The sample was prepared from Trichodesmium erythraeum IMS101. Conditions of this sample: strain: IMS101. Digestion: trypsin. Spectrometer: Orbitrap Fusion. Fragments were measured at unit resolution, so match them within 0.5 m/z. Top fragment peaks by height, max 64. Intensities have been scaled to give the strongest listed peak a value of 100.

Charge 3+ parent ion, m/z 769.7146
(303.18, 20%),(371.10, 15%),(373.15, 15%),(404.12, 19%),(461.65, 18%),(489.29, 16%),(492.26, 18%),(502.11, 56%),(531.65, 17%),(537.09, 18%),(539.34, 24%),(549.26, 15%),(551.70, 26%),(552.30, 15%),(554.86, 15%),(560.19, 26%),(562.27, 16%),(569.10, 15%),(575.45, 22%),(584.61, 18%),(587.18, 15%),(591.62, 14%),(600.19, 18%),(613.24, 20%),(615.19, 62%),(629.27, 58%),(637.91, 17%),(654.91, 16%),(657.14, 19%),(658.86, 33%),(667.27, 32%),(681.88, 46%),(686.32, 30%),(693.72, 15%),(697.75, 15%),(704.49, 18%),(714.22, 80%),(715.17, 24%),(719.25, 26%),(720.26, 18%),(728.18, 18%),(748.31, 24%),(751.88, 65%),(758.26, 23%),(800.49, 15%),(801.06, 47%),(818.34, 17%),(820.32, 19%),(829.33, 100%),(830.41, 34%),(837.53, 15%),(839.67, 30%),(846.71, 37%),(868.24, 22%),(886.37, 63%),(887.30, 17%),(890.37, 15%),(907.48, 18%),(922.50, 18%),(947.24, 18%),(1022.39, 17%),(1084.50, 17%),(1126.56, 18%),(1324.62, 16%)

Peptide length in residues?
A total of 21 residues.

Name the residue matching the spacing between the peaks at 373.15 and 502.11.
The interval measures 128.96 and matches glutamate (E), residue mass 129.04.

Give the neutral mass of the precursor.
2306.122 Da. Working: subtract the proton mass 1.00728 from the m/z, then multiply by 3.

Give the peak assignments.
y4 = 489.29, y6 +TE = 719.25, y7 +T = 820.32, y9 +TT = 1022.39, y12 +TSN = 1324.62, y16++ = 846.71, b3 +RTD = 373.15, b4 +E = 502.11, b5 +L = 615.19, b6 +V = 714.22, b7 +D = 829.33, b8 +G = 886.37, b9++ +P = 492.26, b10 +T = 1084.50, b13++ +SNT = 693.72, y3-NH3 = 371.10, y5-H2O = 600.19, b8-H2O = 868.24, a5 = 587.18, a6 = 686.32, b6 isotope = 715.17, b7 isotope = 830.41, b8 isotope = 887.30

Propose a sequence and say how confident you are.
RTDELVDGPTSNTTTTETLQK
How sure: 0.99

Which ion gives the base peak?
The ion b7 gives the peak at m/z 829.33; it corresponds to the first 7 residues (RTDELVD), charge 1+.

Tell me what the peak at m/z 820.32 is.
m/z 820.32 is due to y7, that is, the last 7 residues (TTETLQK), charge 1+.

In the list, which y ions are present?
y4, y6, y7, y9, y12 and y16.

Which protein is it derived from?
15-cis-phytoene synthase (Tery_4010, Q10XJ4), residues 74 to 94.